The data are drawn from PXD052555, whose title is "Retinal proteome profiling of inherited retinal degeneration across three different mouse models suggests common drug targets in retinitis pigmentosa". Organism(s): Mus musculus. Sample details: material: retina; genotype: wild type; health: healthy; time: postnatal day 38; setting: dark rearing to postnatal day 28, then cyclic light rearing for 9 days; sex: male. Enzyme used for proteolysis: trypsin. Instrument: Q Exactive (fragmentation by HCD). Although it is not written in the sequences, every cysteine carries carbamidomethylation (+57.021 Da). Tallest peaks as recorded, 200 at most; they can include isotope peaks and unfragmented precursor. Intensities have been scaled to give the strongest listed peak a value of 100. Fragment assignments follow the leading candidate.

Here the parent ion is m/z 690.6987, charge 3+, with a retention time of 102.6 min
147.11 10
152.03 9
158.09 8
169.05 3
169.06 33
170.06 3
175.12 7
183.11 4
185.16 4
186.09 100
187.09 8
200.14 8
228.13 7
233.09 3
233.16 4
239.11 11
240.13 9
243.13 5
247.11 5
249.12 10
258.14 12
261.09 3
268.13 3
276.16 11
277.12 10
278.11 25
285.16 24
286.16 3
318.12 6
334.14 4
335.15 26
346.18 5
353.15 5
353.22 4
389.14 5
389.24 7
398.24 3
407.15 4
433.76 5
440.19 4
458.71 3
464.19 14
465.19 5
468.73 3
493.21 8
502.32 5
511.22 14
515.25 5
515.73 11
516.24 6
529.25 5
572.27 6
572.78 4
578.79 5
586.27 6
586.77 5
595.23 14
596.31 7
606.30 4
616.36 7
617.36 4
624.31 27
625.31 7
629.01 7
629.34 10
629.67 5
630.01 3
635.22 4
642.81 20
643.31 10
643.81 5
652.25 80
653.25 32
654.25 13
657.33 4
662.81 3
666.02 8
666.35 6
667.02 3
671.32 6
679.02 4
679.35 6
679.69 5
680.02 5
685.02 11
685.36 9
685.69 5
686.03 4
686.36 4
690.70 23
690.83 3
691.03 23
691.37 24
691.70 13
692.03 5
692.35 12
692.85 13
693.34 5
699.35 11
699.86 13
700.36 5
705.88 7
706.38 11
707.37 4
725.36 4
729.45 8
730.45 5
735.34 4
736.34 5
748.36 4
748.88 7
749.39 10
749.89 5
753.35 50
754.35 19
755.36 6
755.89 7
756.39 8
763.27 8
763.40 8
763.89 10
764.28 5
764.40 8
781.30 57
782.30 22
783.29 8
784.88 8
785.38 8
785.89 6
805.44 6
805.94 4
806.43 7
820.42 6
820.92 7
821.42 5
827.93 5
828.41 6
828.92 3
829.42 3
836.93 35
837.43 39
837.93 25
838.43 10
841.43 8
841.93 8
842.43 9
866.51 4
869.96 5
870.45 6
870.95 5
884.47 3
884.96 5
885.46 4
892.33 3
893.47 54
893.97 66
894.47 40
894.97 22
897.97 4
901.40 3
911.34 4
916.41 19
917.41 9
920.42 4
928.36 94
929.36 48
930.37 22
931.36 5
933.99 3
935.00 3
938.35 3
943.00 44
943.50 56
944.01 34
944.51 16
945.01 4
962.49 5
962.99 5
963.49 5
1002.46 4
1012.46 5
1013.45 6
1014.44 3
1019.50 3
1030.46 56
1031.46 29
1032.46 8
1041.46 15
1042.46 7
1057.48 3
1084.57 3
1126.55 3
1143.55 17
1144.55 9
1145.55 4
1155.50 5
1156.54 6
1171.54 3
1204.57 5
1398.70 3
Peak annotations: 147.11 y_1 +K | 276.16 y_2 +E | 389.24 y_3 +L | 502.32 y_4 +L | 616.36 y_5 +N | 729.45 y_6 +L | 866.51 y_7 +H | 433.76 y_7²⁺ | 705.88 y_11²⁺ | 836.93 y_13²⁺ +FD | 893.47 y_14²⁺ +L | 943.00 y_15²⁺ +V | 629.01 y_15³⁺ | 186.09 b_2 +GQ | 285.16 b_3 +V | 398.24 b_4 +L | 1204.57 b_10 | 671.32 b_11²⁺ +H | 784.88 b_13²⁺ +LN | 841.43 b_14²⁺ +L | 897.97 b_15²⁺ +L | 962.49 b_16²⁺ +E | 258.14 y_2-H2O | 827.93 y_13-H2O²⁺ | 828.41 y_13-NH3²⁺ | 884.47 y_14-H2O²⁺ | 884.96 y_14-NH3²⁺ | 169.06 b_2-NH3 | 268.13 b_3-NH3 | 662.81 b_11-NH3²⁺ | 158.09 a_2 | 685.02 prec-NH3³⁺ | 690.70 prec³⁺ | 170.06 b_2-NH3 iso1 | 187.09 b_2 iso1 | 286.16 b_3 iso1 | 629.34 y_15³⁺ iso1 | 629.67 y_15³⁺ iso2 | 630.01 y_15³⁺ iso3 | 685.36 prec-NH3³⁺ iso1 | 685.69 prec-NH3³⁺ iso2 | 691.03 prec³⁺ iso1 | 691.37 prec³⁺ iso2 | 691.70 prec³⁺ iso3 | 706.38 y_11²⁺ iso1 | 730.45 y_6 iso1 | 785.38 b_13²⁺ iso1 | 785.89 b_13²⁺ iso2 | 828.92 y_13-NH3²⁺ iso1 | 829.42 y_13-NH3²⁺ iso2 | 837.43 y_13²⁺ iso1 | 837.93 y_13²⁺ iso2 | 838.43 y_13²⁺ iso3 | 841.93 b_14²⁺ iso1 | 842.43 b_14²⁺ iso2 | 885.46 y_14-NH3²⁺ iso1 | 893.97 y_14²⁺ iso1 | 894.47 y_14²⁺ iso2 | 894.97 y_14²⁺ iso3 | 943.50 y_15²⁺ iso1 | 944.01 y_15²⁺ iso2 | 944.51 y_15²⁺ iso3 | 962.99 b_16²⁺ iso1 | 963.49 b_16²⁺ iso2
Best candidate: GQVLFDRVCEHLNLLEK
Estimated confidence: very strong, 99%
Molecular formula: C91H148N26O27S
Precursor mass error: +0.7 ppm
Share of listed intensity explained: 41%
Cleavages seen: 11 of 16
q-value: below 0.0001
Protein match: Band 4.1-like protein 2 (Epb41l2, O70318)
Protein's organism: Mus musculus
Order taken from the database: G1-Q2, F5-D6, R7-E10
Probably mixed in: THNSALEYNIFEGMECR, charge 3, m/z 690.97; its peaks: 175.12 y_1 | 239.11 b_2 | 335.15 y_2 | 353.15 b_3 | 440.19 b_4 | 464.19 y_3 | 511.22 b_5 | 595.23 y_4 | 624.31 b_6 | 652.25 y_5 | 753.35 b_7 | 781.30 y_6 | 916.41 b_8 | 928.36 y_7 | 1030.46 b_9 | 1143.55 b_10